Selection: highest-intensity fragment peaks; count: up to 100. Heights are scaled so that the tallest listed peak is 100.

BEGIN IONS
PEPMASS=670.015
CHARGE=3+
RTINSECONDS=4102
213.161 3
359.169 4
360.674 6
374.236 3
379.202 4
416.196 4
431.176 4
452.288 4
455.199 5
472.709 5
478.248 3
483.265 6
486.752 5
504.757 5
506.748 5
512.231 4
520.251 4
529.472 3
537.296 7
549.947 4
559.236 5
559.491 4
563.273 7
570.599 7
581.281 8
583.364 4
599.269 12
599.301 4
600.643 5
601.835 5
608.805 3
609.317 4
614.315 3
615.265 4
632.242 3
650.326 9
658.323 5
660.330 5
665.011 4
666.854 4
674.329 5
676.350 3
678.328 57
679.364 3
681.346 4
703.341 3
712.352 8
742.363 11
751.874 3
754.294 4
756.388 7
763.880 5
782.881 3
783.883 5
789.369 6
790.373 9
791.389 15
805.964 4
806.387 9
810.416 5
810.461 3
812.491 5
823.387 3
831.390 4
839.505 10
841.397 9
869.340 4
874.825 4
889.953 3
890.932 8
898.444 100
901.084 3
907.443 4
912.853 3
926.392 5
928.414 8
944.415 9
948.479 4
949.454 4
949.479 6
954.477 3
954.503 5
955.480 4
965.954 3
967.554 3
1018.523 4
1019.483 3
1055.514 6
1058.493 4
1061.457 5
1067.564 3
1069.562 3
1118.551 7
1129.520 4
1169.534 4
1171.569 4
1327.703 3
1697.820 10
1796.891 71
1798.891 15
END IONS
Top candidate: LVVDGNKIDFTQPMAMTK
Certainty: 90%
PTMs: none; Cleavages seen: 8 of 17; Observed mass: 2007.023 Da; Order taken from the database: L1-V2, V3-D4, G5-I8, D9-F10, M14-A15, M16-K18
Fragment matches: 379.202 (y3), 581.281 (y5), 678.328 (y6), 806.387 (y7), 907.443 (y8), 1169.534 (y10), 791.389 (y14^2), 898.444 (y16^2), 599.301 (y16^3), 213.161 (b2), 839.505 (b8), 601.835 (b11^2), 563.273 (y5-H2O), 660.330 (y6-H2O), 789.369 (y7-NH3), 782.881 (y14-NH3^2)
Further peaks fit a co-eluting peptide: LHEFNSESILEISYSDK, 3+, precursor 670.99. Ions: 599.269 (y5), 712.352 (y6), 841.397 (y7), 944.415 (b8), 954.477 (y8), 1067.564 (y9)

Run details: The sample under study is from Flavobacterium johnsoniae. Sample details: medium: CYE medium. Digestion was done with trypsin. Spectra were acquired on timsTOF Pro.